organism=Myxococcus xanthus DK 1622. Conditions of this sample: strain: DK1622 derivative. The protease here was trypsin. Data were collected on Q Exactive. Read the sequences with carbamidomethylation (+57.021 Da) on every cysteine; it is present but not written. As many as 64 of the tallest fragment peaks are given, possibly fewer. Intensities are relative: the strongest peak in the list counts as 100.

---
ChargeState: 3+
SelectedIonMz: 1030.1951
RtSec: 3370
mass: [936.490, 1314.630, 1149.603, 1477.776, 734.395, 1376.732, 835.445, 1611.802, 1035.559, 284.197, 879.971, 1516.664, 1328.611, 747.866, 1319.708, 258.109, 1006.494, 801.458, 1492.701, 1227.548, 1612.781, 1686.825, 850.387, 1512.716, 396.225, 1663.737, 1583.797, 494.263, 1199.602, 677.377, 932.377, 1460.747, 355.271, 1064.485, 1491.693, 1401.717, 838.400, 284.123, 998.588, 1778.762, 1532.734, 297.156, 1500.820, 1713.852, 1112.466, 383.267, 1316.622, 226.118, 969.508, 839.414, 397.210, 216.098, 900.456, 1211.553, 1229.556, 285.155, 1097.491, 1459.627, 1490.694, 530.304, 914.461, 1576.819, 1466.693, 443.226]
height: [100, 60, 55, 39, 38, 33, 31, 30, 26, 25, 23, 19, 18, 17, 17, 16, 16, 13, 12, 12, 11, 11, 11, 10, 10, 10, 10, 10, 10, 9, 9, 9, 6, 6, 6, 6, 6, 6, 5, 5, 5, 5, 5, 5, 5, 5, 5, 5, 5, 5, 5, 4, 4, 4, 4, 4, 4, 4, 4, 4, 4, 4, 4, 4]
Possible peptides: {"LGLVFDRPADDDPTVTGGLNVTTGFNQLR": "very high"}
Modifications: none; Formula: C135H214N38O45; Theoretical neutral mass: 3087.5625 Da; Share of listed intensity explained: 62%; Bonds covered: 15 of 28; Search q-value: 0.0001; From protein: TonB family protein (MXAN_0856, Q1DE06); Position in protein: 436-464; Protein's organism: Myxococcus xanthus; Neutral mass: 3087.563 Da
Identified fragments:
530.304 → y4
677.377 → y5 +F
734.395 → y6 +G
835.445 → y7 +T
936.490 → y8 +T
1035.559 → y9 +V
1149.603 → y10 +N
1319.708 → y12 +GL
1376.732 → y13 +G
1477.776 → y14 +T
284.197 → b3 +LGL
383.267 → b4 +V
801.458 → b7 +FDR
1199.602 → b11
1314.630 → b12 +D
1611.802 → b15 +PTV
1460.747 → y14-NH3
747.866 → b14-H2O^2
355.271 → a4
216.098 → internal-TGG
284.123 → internal-PAD
285.155 → internal-GLN